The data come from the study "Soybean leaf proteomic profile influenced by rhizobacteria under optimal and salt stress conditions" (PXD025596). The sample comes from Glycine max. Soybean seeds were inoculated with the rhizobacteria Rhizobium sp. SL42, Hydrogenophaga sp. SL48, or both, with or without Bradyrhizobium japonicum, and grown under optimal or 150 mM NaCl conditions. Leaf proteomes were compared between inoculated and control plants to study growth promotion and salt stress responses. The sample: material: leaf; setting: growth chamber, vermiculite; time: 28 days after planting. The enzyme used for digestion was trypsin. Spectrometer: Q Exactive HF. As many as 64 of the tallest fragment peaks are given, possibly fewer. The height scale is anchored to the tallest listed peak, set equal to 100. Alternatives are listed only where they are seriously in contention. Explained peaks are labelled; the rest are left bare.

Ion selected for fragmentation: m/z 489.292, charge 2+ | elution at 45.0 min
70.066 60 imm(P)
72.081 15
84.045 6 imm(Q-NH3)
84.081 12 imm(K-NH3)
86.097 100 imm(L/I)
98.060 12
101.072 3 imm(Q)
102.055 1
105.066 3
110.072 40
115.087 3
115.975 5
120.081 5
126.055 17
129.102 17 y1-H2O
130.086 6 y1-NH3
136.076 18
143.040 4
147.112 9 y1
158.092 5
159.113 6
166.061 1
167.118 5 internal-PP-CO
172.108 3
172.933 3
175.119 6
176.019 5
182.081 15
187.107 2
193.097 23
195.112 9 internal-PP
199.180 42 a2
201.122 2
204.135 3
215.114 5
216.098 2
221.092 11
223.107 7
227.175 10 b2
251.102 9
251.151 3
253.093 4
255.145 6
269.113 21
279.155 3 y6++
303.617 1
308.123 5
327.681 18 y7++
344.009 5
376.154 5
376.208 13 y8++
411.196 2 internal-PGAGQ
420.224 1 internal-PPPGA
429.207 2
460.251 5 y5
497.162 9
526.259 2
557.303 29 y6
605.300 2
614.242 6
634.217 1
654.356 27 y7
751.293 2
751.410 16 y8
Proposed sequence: IIPPPGAGQK
Match confidence: confident, 99%
Close rivals: n/a
Calculated mass: 976.5706 Da; Backbone bonds with an ion: 5 of 9; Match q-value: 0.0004; From protein: 1,4-alpha-glucan-branching enzyme 1, chloroplastic/amyloplastic (LOC100816963, I1JPY7); Neutral mass: 976.569 Da; Residues whose order the peaks leave open: G6-Q9